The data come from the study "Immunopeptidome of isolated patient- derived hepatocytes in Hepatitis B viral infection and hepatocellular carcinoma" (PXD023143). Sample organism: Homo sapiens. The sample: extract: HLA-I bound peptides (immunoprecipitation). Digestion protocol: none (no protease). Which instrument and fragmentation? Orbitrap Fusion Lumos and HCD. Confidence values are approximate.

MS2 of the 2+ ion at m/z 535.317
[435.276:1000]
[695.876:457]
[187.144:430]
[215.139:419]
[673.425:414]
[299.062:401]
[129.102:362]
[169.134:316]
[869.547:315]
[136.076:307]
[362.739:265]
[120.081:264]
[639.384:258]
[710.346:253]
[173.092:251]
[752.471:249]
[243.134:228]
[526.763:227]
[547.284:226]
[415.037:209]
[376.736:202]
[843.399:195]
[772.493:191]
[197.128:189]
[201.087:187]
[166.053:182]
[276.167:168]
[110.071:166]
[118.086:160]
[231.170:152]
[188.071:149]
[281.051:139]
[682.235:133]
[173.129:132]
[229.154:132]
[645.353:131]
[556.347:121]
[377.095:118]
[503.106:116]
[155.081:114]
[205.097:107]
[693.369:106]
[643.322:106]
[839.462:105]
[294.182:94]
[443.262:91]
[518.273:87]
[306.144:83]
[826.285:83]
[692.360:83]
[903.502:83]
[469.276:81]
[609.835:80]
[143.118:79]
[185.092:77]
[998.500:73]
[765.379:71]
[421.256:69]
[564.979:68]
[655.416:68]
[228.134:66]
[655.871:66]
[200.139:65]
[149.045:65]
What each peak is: 118.09 is y1, 231.17 is y2, 673.43 is y7, 772.49 is y8, 869.55 is y9, 435.28 is y9^2+, 201.09 is b2, 839.46 is b9, 655.42 is y7-H2O, 173.09 is a2, 469.28 is int(PVGSK)
What it could be:
#1 AEPVGSKAVLV | near certain, 99%
Modifications: none; Monoisotopic mass: 1068.6179 Da; Backbone bonds with an ion: 5 of 10; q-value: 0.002; Protein: D-beta-hydroxybutyrate dehydrogenase, mitochondrial (BDH1, Q02338); Protein positions: 50-60; Taxon: Homo sapiens